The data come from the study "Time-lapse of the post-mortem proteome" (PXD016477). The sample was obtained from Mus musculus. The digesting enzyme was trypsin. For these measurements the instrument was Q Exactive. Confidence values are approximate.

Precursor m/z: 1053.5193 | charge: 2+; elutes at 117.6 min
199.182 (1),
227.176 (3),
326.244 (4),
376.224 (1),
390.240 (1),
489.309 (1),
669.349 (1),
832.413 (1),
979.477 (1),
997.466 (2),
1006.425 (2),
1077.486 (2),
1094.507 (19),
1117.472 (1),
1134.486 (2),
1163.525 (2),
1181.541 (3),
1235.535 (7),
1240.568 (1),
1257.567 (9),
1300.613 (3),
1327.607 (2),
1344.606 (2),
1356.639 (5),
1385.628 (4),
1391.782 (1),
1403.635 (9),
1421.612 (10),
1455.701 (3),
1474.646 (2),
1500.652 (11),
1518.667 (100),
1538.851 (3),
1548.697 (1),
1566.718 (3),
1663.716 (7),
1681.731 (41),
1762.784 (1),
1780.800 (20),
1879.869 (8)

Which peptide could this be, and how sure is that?
LLVVYPWTQRYFDSFGD (99%)

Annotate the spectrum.
a2 199.182 | b2 227.176 | b3 326.244 | internal-PWTQR 669.349 | internal-PWTQRY 832.413 | y8 1006.425 | y9 1134.486 | y10 1235.535 | y11 1421.612 | y12-H2O 1500.652 | y12 1518.667 | y13-H2O 1663.716 | y13 1681.731 | y14-H2O 1762.784 | y14 1780.800 | y15 1879.869

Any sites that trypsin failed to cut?
1 found, after R10.

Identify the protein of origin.
Hemoglobin subunit beta-2 (Hbb-b2, P02089), residues 32 to 48 (other genes whose proteins hold it: 6).

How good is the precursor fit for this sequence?
-0.8 ppm, based on a calculated m/z of 1053.5202.